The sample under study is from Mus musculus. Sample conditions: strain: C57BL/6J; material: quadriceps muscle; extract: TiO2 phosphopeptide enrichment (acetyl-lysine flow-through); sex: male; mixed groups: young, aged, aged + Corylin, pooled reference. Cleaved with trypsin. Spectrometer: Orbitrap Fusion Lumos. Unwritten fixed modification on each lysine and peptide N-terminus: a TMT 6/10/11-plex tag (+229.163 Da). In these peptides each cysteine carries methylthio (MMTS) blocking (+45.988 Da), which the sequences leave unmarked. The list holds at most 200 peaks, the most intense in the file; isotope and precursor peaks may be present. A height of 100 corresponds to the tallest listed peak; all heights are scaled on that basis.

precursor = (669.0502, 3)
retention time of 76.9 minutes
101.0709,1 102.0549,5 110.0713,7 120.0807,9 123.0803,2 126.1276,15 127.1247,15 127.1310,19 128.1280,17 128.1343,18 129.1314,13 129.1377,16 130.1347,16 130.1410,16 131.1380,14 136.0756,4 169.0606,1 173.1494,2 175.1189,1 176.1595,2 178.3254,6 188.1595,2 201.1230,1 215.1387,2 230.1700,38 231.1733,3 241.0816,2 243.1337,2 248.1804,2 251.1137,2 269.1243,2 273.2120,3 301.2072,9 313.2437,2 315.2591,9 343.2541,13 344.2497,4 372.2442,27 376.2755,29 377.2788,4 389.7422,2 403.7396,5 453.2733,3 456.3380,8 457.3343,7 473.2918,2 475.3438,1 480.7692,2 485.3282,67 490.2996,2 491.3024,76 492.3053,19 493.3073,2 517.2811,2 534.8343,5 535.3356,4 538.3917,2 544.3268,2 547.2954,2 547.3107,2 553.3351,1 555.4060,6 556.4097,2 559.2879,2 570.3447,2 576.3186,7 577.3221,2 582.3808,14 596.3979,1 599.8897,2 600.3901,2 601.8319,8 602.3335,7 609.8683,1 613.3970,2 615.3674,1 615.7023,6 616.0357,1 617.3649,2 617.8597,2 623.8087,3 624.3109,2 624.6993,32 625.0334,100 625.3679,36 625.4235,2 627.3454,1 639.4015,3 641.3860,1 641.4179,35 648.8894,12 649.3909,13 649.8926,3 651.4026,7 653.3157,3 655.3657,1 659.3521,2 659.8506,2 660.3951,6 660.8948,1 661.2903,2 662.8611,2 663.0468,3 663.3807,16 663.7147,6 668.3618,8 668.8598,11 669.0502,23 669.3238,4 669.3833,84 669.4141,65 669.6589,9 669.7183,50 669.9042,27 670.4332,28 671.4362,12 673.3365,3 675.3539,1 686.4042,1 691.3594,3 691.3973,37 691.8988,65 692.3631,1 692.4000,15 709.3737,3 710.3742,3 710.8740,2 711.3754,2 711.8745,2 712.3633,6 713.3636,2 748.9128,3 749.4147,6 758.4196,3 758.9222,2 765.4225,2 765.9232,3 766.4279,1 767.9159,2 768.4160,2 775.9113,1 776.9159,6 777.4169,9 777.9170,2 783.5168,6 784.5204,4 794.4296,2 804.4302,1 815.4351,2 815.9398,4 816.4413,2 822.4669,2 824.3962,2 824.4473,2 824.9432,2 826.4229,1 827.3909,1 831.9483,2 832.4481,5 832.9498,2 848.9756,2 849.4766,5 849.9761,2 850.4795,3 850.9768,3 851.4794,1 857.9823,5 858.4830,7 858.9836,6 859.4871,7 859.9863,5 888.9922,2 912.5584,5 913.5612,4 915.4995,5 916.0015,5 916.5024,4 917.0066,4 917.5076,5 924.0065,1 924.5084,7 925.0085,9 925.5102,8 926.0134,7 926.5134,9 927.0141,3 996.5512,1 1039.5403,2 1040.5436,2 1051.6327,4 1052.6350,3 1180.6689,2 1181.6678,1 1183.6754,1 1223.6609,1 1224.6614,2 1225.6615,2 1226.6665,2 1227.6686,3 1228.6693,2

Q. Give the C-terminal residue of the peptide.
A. Lysine [K].

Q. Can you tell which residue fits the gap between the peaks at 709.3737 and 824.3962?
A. A gap of 115.0225 fits aspartate (D), residue mass 115.0269.

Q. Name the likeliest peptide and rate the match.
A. ILVDLERLDW(diox)DK - 90%

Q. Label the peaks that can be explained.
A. 102.0549 -> imm. E, 126.1276 -> reporter ion, 127.1247 -> reporter ion, 127.1310 -> reporter ion, 128.1280 -> reporter ion, 128.1343 -> reporter ion, 129.1314 -> reporter ion, 129.1377 -> reporter ion, 130.1347 -> reporter ion, 130.1410 -> reporter ion, 131.1380 -> reporter ion, 230.1700 -> cleaved tag, 231.1733 -> cleaved tag isotope, 315.2591 -> a1, 343.2541 -> b1, 376.2755 -> y1, 377.2788 -> y1 isotope, 456.3380 -> b2, 473.2918 -> y2-H2O, 491.3024 -> y2, 492.3053 -> y2 isotope, 493.3073 -> y2 2nd isotope, 534.8343 -> b7++, 535.3356 -> b7++ isotope, 547.2954 -> y6++, 555.4060 -> b3, 556.4097 -> b3 isotope, 648.8894 -> b9++, 649.3909 -> b9++ isotope, 649.8926 -> b9++ 2nd isotope, 659.3521 -> y8-H2O++, 659.8506 -> y8-H2O++ isotope, 663.0468 -> precursor-H2O+++, 663.3807 -> precursor-NH3+++, 663.7147 -> precursor-NH3+++ isotope, 669.0502 -> precursor+++, 691.3594 -> y3-H2O, 692.3631 -> y3-H2O isotope, 709.3737 -> y3, 710.3742 -> y3 isotope, 711.3754 -> y3 2nd isotope, 748.9128 -> b10-H2O++, 749.4147 -> b10-NH3++, 783.5168 -> b5, 784.5204 -> b5 isotope, 815.4351 -> b11++, 824.3962 -> y4, 831.9483 -> y11++, 912.5584 -> b6, 913.5612 -> b6 isotope, 1051.6327 -> b7-NH3, 1052.6350 -> b7-NH3 isotope